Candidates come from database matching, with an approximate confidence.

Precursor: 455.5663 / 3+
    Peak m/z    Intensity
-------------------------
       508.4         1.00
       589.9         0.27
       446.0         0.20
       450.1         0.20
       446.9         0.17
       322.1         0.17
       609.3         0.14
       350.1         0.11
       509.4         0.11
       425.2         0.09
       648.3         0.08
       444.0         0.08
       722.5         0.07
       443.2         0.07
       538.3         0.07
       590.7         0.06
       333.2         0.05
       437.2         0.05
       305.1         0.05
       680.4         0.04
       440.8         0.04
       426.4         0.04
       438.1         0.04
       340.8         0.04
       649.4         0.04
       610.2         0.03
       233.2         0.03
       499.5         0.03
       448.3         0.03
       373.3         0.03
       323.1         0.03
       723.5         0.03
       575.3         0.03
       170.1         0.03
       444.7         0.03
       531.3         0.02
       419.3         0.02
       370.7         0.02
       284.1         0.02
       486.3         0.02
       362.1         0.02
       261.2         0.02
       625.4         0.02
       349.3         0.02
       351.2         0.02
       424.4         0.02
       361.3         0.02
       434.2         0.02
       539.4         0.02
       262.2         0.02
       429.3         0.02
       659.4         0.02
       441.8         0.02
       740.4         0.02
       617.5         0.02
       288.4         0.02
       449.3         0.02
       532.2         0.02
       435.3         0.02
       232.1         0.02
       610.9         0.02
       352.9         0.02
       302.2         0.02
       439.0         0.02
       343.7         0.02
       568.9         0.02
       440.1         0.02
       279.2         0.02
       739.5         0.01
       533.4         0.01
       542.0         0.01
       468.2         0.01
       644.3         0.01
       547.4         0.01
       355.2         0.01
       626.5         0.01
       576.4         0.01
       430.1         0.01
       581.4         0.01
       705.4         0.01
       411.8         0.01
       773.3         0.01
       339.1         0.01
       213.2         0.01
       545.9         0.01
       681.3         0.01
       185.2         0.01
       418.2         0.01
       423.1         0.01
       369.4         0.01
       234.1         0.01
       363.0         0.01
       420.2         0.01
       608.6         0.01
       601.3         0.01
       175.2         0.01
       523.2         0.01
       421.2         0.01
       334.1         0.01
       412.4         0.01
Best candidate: WYPTLEEGNKK - 98%
Formula: C63H93N15O19 | Calculated mass: 1363.6772 Da | Error: -0.1 ppm | Share of listed intensity explained: 42% | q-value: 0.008 | Stretches of unproven order: P3-E7, G8-K10
Peaks accounted for: y9(2+) at 508.4; y10(2+) at 589.9; y4 at 446.0; b5-18(2+) or a2 at 322.1; b10(2+) at 609.3; b2 at 350.1; b2 isotope at 351.2

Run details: Derived from Ceratopteris richardii. Recorded for this sample: run type: fraction series; material: frond extract; extract: native extract, size exclusion chromatography. Digest: trypsin. Spectra were acquired on Orbitrap Fusion. Low-resolution MS/MS; allow 0.5 m/z on fragment masses.